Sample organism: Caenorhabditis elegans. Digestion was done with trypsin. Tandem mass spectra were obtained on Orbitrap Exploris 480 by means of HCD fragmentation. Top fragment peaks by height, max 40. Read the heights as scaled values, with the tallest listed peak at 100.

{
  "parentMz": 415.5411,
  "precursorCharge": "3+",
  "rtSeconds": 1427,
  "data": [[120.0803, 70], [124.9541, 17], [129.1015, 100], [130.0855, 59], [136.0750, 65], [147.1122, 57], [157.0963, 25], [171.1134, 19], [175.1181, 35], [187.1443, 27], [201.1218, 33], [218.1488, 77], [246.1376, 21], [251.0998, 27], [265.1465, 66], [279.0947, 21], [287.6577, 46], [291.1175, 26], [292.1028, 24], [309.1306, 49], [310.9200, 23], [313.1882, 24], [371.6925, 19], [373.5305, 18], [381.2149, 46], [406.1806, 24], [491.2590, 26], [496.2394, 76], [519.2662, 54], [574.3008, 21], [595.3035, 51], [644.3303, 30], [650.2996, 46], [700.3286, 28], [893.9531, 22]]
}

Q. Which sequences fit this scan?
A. GNHPIMVDYAK - confident, 99%

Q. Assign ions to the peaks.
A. {"129.1015": "y1-H2O", "130.0855": "y1-NH3", "136.0750": "Imm-Y", "147.1122": "y1", "201.1218": "y2-NH3", "218.1488": "y2", "251.0998": "internal DY-CO", "279.0947": "internal DY", "291.1175": "b3-H2O", "292.1028": "b3-NH3", "309.1306": "b3", "381.2149": "y3", "406.1806": "b4", "496.2394": "y4", "519.2662": "b5", "595.3035": "y5", "650.2996": "b6"}

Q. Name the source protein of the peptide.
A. RRM domain-containing protein (grld-1, H2KYB8), residues 314 to 324.